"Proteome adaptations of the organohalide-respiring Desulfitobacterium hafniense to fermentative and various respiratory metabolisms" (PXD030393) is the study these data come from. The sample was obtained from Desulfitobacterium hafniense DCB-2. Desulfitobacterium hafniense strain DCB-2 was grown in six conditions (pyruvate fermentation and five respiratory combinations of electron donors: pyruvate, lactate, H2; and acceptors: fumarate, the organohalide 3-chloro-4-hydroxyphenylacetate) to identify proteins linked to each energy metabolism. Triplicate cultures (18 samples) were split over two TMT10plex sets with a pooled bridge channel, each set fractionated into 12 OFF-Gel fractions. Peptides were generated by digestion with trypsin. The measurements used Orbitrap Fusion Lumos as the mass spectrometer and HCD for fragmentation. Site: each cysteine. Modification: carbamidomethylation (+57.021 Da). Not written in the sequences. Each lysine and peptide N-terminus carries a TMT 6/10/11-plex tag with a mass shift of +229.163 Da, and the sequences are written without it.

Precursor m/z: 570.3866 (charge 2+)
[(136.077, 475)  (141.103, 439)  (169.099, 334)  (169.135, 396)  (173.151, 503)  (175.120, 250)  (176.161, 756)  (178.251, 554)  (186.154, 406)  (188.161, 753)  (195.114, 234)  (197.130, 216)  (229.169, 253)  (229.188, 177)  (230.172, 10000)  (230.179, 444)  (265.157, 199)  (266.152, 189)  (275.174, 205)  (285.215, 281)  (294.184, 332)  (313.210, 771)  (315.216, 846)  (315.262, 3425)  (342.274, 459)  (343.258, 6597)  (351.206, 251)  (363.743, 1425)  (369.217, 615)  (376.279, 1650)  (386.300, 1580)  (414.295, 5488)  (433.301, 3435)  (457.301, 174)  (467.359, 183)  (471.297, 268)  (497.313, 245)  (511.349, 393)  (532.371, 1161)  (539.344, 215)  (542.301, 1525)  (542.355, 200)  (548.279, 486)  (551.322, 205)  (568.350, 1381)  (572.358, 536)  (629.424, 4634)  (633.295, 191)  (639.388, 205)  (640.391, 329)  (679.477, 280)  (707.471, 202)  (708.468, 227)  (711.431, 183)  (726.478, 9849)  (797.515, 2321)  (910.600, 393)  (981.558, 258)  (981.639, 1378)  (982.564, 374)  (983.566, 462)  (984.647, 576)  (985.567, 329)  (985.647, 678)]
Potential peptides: {"LAPPVGK": "99%"}
Monoisotopic mass: 1138.7480 Da
Precursor mass error: +9.4 ppm
Matched intensity: 75%
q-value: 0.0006
From protein: Putative formate dehydrogenase formation protein FdhE (Dhaf_4268, B8FUK3)
Location: 145-151
Taxon: Desulfitobacterium hafniense
Termini: one end was not made by the enzyme
Ions assigned: 376.279 y1 +K | 433.301 y2 +G | 532.371 y3 +V | 629.424 y4 +P | 315.216 y4^2+ | 726.478 y5 +P | 363.743 y5^2+ | 797.515 y6 +A | 343.258 b1 +L | 414.295 b2 +A | 511.349 b3 +P | 707.471 b5 +PV | 315.262 a1 | 386.300 a2 | 679.477 a5 | 141.103 int. AP-CO | 169.099 int. AP | 169.135 int. PV-CO | 195.114 int. PP | 197.130 int. PV | 266.152 int. APP | 294.184 int. PPV | 351.206 int. PPVG | 230.172 whole tag